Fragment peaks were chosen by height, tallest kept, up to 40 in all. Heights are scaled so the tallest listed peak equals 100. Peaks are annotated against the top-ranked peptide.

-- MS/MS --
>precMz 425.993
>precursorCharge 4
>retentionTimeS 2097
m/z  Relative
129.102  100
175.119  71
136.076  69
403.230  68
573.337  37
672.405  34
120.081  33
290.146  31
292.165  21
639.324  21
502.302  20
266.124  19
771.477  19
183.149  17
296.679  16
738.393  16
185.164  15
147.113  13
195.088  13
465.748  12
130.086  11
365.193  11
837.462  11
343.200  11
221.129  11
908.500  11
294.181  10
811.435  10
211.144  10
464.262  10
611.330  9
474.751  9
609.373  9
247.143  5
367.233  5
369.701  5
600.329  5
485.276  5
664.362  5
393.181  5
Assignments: imm(Y) at 136.076, y1 at 175.119, PL-28 internal at 183.149, GH internal at 195.088, PL internal at 211.144, AGH internal at 266.124, y2 at 290.146, b2 at 292.165, AGHV internal at 365.193, y3 at 403.230, b8^2 at 465.748, b4-17 at 485.276, b4 at 502.302, y5 at 573.337, b11^2 at 600.329, PLYAGH internal at 639.324, y6 at 672.405, y7 at 771.477
Best candidate: YKPLYAGHVVAVLDR, probability 99%
Mods: none
Calculated mass: 1699.9410 Da
Bonds covered: 9 of 14
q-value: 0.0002
Protein match: Protein SSD1 (SSD1, P24276)
Neutral mass: 1699.943 Da

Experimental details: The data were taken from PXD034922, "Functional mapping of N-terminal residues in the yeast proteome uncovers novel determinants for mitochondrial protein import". The sample derives from Saccharomyces cerevisiae. The sample: strain: BY4741; material: cells; genotype: ARD1-protein A tagged; treatment: bait Ard1p (NatA); extract: IgG affinity purification of translating ribosomes (sel-TRAP). Digestion protease: trypsin. Setup: Q Exactive, HCD.